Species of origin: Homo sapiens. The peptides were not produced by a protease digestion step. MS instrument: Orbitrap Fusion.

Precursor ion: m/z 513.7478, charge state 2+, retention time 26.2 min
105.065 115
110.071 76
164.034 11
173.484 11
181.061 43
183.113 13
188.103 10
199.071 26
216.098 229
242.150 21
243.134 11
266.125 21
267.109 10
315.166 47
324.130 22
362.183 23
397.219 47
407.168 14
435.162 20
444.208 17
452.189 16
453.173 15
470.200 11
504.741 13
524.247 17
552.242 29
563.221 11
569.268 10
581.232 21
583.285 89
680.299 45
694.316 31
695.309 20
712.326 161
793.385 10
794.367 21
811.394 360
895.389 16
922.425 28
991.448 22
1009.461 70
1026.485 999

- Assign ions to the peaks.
  397.22  y(3) +HQL
583.29  y(5) +GE
712.33  y(6) +E
811.39  y(7) +V
216.10  b(2) +SQ
315.17  b(3) +V
444.21  b(4) +E
895.39  b(8)
242.15  y(2)-H2O
243.13  y(2)-NH3
694.32  y(6)-H2O
793.39  y(7)-H2O
794.37  y(7)-NH3
922.43  y(8)-NH3
199.07  b(2)-NH3
188.10  a(2)
504.74  p-H2O++
1026.49  p
266.13  internal-HQ
267.11  internal-EH
324.13  internal-GEH
452.19  internal-GEHQ
453.17  internal-EGEH
110.07  imm H

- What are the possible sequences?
  SQVEGEHQL [confident]

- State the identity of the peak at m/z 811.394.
  m/z 811.394 is assigned as y(7), that is, the last 7 residues (VEGEHQL), charge 1+.

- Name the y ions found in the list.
  y3, y5, y6 and y7.